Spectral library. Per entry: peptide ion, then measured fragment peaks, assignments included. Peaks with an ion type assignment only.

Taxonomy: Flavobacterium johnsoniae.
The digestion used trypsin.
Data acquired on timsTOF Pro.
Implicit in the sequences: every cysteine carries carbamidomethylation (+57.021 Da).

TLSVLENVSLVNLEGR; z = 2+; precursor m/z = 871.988
- 284.159|0.19 = b3-H2O
- 361.188|0.14 = y3
- 383.231|0.28 = b4-H2O
- 401.239|0.22 = b4
- 474.265|0.25 = y4
- 496.308|0.09 = b5-H2O
- 514.324|0.18 = b5
- 542.292|0.12 = y10-NH3++
- 588.313|0.81 = y5
- 643.373|0.16 = b6
- 663.356|0.09 = y12-NH3++
- 671.864|0.07 = y12++
- 687.379|0.42 = y6
- 800.464|0.34 = y7
- 839.452|0.15 = b8-NH3
- 856.477|0.47 = b8
- 887.496|1.00 = y8
- 925.496|0.07 = b9-H2O
- 943.514|0.18 = b9
- 986.566|0.36 = y9
- 1100.607|0.15 = y10
- 1211.619|0.06 = y11-H2O
- 1229.662|0.36 = y11
- 1441.809|0.18 = y13
Probability: 0.99